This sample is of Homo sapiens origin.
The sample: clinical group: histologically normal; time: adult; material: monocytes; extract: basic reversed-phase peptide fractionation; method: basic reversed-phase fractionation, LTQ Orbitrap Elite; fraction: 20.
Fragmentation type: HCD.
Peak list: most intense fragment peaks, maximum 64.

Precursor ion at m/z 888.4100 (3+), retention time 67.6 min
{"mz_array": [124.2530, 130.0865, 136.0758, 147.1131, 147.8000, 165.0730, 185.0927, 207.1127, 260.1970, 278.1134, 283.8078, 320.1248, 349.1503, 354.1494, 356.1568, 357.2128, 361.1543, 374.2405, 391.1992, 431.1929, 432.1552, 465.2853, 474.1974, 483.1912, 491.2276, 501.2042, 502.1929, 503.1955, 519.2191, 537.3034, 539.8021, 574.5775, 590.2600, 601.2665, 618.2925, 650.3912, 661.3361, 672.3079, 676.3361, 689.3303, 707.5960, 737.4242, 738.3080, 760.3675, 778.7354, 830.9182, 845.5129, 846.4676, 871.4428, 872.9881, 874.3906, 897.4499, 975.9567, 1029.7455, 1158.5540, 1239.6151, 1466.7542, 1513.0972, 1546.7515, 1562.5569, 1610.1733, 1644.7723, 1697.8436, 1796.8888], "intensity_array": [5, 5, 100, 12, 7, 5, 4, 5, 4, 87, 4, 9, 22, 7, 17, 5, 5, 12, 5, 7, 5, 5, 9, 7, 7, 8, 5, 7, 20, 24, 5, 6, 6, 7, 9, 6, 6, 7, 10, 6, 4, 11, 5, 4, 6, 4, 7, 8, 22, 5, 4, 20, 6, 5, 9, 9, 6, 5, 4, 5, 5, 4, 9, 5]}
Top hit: [Carbamyl]-AYAPSGNYVAC[Carbamidomethyl]GGLDNIC[Carbamidomethyl]SIYNLK (0.99)
Mods: carbamylation on the N-terminus, carbamidomethylation on C11 and carbamidomethylation on C18 | Calculated mass: 2662.2156 Da | Mass error: -2.8 ppm
Peak labels: 136.0758 [immonium Y], 278.1134 [b(2)], 537.3034 [y(4)], 349.1503 [b(3)], 897.4499 [y(7)], 519.2191 [PSGNY internal], 356.1568 [PSGN internal], 147.1131 [y(1)], 374.2405 [y(3)], 737.4242 [y(6)], 1239.6151 [y(10)], 618.2925 [PSGNYV internal], 503.1955 [DNIC[Carbamidomethyl] internal], 590.2600 [b(6)], 650.3912 [y(5)], 1466.7542 [y(13)], 357.2128 [y(3)-NH3], 130.0865 [y(1)-NH3], 1796.8888 [y(16)], 361.1543 [IC[Carbamidomethyl]S internal], 391.1992 [IYN internal], 260.1970 [y(2)], 185.0927 [PS internal]